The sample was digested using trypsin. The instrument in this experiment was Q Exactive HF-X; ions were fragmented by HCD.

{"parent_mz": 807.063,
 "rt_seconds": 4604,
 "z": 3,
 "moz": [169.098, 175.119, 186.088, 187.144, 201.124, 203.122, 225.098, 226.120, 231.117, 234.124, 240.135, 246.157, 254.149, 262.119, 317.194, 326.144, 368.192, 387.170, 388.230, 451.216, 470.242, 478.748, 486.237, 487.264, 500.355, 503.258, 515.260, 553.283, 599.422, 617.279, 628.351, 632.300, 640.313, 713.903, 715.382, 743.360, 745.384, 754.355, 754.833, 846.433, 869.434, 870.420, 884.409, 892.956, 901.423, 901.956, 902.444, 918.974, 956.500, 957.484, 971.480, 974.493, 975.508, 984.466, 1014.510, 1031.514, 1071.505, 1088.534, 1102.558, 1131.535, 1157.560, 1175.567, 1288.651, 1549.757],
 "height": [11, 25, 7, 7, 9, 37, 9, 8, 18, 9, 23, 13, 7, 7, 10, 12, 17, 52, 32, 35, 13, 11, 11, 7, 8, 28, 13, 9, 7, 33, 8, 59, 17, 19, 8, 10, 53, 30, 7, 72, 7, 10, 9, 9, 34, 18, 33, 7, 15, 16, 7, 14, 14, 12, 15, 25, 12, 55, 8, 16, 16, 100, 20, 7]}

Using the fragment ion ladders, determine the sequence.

With m/z 807.063 and charge 3+, the precursor has a neutral mass of 2418.167 Da.

y-ion series, C-terminus onward, starting at 19.018 (water plus a proton):
y1 175.119: +156.101 = R
y2 246.157: +71.038 = A
y3 317.194: +71.037 = A
y4 388.230: +71.036 = A
y5 503.258: +115.028 = D
y6 632.300: +129.042 = E
y7 745.384: +113.084 = L/I
y8 846.433: +101.049 = T
y9 974.493: +128.060 = Q
y10 1031.514: +57.021 = G
y11 1088.534: +57.020 = G
y12 1175.567: +87.033 = S
y13 1288.651: +113.084 = L/I
y15 1549.757: +261.106 = possibly F + N (order not shown)
How far from the last y ion to MH+? 869.42 = a gap that this step does not resolve

b-ion ladder, read starting at the N-terminus, from a single proton (1.007):
b2 231.117: +230.110 = possibly E + T, or M + V (order not shown)
b 470.242: +239.125 = a gap that this step does not resolve
b 617.279: +147.037 = M(+15.99)
b 870.420: +253.141 = possibly P + R (order not shown)
b 984.466: +114.046 = N
b 1131.535: +147.069 = F

So far the sequence reads [230.110][239.125]M(ox)[253.141]NFLSGGQTLEDAAAR, with masses in place of the unread parts. Leu and Ile weigh the same, so both are written L.

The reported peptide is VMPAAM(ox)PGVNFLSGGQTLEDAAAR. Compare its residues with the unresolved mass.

VM accounts for the 230.110 gap (calc. 230.109).
PAA accounts for the 239.125 gap (calc. 239.127).
PGV accounts for the 253.141 gap (calc. 253.143).
Calculated mass 2418.167 Da; observed 2418.167 Da.

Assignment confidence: confident, 98%
Interpreted peaks: y(1) = 175.119, y(2) = 246.157, y(3) = 317.194, y(4) = 388.230, y(5) = 503.258, y(6) = 632.300, y(7) = 745.384, y(8) = 846.433, y(9) = 974.493, y(10) = 1031.514, y(11) = 1088.534, y(12) = 1175.567, y(13) = 1288.651, y(15) = 1549.757, y(18) 2+ = 901.956, b(2) = 231.117, b(5) = 470.242, b(6) = 617.279, b(9) = 870.420, b(10) = 984.466, b(11) = 1131.535, y(9)-H2O 2+ = 478.748, y(11)-NH3 = 1071.505, y(12)-H2O = 1157.560, y(18)-H2O 2+ = 892.956, b(6)-CH4SO = 553.283, a(2) = 203.122, internal PA = 169.098, internal GQ = 186.088, internal LS = 201.124, internal NF-CO = 234.124, internal PAA = 240.135, internal PGV = 254.149, internal NF = 262.119, internal PGVN = 368.192, internal PAAM(ox) = 387.170, internal PGVNF = 515.260, internal PGVNFL = 628.351